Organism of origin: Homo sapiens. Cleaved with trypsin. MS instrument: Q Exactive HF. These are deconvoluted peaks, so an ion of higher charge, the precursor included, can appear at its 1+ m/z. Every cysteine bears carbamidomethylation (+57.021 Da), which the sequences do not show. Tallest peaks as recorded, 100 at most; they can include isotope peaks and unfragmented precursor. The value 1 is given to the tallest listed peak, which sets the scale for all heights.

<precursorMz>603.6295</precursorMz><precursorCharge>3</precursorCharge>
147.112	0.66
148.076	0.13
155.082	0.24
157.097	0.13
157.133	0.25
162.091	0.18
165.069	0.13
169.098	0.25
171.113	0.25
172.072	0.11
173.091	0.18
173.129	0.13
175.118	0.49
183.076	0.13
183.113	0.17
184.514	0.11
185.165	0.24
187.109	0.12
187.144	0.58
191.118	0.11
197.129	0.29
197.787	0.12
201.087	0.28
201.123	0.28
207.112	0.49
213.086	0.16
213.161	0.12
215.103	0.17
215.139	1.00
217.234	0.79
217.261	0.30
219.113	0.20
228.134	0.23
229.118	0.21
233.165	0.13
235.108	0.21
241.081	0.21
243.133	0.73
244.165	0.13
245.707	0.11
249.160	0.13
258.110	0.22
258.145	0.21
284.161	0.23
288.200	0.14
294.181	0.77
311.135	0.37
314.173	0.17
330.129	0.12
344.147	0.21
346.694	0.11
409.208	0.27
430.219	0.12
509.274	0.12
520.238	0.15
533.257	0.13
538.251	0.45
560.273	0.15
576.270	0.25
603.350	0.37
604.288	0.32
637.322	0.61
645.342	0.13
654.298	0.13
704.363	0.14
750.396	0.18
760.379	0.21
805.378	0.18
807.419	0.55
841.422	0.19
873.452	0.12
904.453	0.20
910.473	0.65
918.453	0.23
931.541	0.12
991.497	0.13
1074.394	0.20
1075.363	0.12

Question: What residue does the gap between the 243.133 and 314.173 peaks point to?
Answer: Between the peaks lies a gap of 71.040, matching alanine (A), for which the residue mass is 71.037.

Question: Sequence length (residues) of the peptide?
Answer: Peptide length = 16 residues.

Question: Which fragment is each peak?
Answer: 147.112 -> y1, 215.139 -> a2, 243.133 -> b2, 294.181 -> y2, 314.173 -> b3, 330.129 -> internal EAE, 344.147 -> internal VED, 409.208 -> y3, 520.238 -> y4-H2O, 533.257 -> y9-NH3++, 538.251 -> y4, 637.322 -> y5, 750.396 -> y6, 807.419 -> y7, 918.453 -> y8-NH3

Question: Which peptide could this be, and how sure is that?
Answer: LEAELGNM[+15.9949]QGLVEDFK [99%]

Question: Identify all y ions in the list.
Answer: y1, y2, y3, y4, y5, y6 and y7.

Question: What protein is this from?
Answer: Keratin, type II cytoskeletal 8 (KRT8, P05787), residues 161 to 176.

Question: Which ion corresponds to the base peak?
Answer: The annotation at m/z 215.139 is a2, which stands for the first 2 residues (LE), charge 1+, minus CO.

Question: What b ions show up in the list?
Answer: b2 and b3.